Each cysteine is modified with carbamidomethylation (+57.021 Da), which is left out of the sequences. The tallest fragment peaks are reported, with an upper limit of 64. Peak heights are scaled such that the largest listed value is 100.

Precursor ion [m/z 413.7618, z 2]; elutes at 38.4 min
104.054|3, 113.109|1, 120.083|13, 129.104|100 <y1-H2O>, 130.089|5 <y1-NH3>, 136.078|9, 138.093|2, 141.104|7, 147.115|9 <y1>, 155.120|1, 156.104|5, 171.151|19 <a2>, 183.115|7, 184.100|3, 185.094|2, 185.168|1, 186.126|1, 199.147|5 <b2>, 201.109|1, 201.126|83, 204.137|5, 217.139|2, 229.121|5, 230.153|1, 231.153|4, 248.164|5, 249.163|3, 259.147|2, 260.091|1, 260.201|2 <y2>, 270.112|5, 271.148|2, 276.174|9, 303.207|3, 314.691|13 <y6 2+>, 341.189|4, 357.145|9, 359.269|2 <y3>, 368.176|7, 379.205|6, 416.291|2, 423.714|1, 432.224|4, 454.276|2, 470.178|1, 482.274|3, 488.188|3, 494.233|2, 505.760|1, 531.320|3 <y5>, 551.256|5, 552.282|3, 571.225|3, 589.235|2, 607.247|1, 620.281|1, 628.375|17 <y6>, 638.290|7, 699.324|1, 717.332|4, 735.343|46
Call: VVPGDVLK
Estimated confidence: firm, 99%
Runners-up: none close
Chemical formula: C38H67N9O11
Precursor error: +15.8 ppm
Share of listed intensity explained: 36%
Bonds covered: 5 of 7
Measured neutral mass: 825.509 Da
Residues the ladder does not order: G4-D5
Likely interfering peptide: DLFKPSGDMTK (3+, m/z 413.55): b2 229.121, y2 248.164, y3 379.205, y4 494.233, y5 551.256, y6 638.290, y7 735.343

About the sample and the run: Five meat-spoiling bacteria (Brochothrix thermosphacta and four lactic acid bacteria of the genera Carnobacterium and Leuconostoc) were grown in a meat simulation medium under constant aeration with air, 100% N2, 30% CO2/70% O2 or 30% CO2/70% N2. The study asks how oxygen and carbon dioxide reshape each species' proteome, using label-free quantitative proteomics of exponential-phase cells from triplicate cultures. Protein cleavage by trypsin. MS2 spectra: HCD, acquired on Q Exactive HF-X.